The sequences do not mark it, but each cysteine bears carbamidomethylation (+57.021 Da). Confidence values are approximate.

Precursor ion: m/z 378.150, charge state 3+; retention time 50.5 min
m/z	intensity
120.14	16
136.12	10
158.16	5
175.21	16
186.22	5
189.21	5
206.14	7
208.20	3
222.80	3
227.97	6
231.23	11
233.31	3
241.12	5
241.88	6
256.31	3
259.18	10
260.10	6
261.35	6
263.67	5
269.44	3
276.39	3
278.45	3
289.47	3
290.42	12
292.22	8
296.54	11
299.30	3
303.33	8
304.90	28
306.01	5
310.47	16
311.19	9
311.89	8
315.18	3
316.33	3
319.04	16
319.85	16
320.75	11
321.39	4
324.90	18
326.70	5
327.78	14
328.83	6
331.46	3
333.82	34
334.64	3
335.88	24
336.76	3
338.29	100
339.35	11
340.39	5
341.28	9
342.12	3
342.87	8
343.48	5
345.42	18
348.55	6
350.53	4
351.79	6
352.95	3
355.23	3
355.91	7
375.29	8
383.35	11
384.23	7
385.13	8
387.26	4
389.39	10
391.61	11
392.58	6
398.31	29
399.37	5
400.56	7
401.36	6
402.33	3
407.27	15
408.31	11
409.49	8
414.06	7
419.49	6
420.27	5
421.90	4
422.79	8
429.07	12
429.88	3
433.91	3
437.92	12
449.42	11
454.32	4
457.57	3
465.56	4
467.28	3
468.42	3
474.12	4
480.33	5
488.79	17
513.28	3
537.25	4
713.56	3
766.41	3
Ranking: {"M(+15.99)DGFM(+15.99)GEGTR": "90%"}
PTMs: oxidation on M1 and oxidation on M5 | Cleavages seen: 4 of 9 | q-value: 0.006 | Protein: Unconventional myosin-X (MYO10, A0A8D1Z8D5) | Neutral mass: 1131.428 Da | Stretches of unproven order: M1-G3, M5-G8
Peaks accounted for: y1 +R = 175.21 | y6++ = 333.82 | y7++ +F = 407.27 | b4 = 467.28 | b8++ = 429.07 | y2-NH3 = 259.18 | imm. F = 120.14

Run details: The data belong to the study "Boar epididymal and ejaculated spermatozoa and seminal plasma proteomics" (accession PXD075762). The sample comes from Sus scrofa domesticus. Sample details: strain: Pietrain; material: epididymal spermatozoa; health: mature fertile; fraction: gel band 19; extract: SDS extraction, SDS-PAGE in-gel tryptic digest. The protease here was trypsin. The mass spectrometer used was LTQ Orbitrap Velos, with CID as the fragmentation method. Fragment m/z values are accurate only to about 0.5.